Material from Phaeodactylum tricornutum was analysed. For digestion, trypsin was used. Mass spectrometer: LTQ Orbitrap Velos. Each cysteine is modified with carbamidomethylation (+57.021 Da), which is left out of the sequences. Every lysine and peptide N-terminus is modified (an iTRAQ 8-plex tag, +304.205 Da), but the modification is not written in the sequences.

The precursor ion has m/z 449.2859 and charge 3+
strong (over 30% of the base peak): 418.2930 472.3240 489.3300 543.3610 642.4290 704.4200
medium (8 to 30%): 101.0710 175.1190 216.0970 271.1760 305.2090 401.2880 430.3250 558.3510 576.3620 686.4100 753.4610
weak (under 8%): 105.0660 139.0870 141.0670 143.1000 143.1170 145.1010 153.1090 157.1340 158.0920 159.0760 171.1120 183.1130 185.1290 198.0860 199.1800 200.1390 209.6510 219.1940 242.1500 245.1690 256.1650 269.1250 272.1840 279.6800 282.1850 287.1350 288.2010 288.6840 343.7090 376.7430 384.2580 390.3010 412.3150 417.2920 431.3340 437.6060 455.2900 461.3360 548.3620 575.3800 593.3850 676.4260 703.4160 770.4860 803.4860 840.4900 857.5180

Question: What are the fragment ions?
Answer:
mz,ion
175.1190,y1 +R
288.2010,y2 +L
401.2880,y3 +I
472.3240,y4 +A
543.3610,y5 +A
272.1840,y5++
642.4290,y6 +V
770.4860,y7 +Q
857.5180,y8 +S
418.2930,b1 +L
489.3300,b2 +A
576.3620,b3 +S
704.4200,b4 +Q
803.4860,b5 +V
158.0920,y1-NH3
271.1760,y2-NH3
384.2580,y3-NH3
455.2900,y4-NH3
753.4610,y7-NH3
840.4900,y8-NH3
558.3510,b3-H2O
686.4100,b4-H2O
390.3010,a1
461.3360,a2
548.3620,a3
676.4260,a4
141.0670,int(AS-H2O)
143.1170,int(VA-CO)
157.1340,int(AI-CO)
159.0760,int(AS)
171.1120,int(VA)
185.1290,int(AI)
198.0860,int(SQ-H2O)
216.0970,int(SQ)
242.1500,int(VAA)
256.1650,int(AAI)
269.1250,int(ASQ-H2O)
287.1350,int(ASQ)
101.0710,imm. Q
305.2090,whole tag

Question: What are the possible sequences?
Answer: LASQVAAILR 0.99

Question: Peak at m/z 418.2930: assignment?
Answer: At m/z 418.2930 the ion is b1, which denotes the first residue (L), charge 1+.

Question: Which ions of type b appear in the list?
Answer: b1, b2, b3, b4 and b5.

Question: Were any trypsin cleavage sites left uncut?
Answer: None.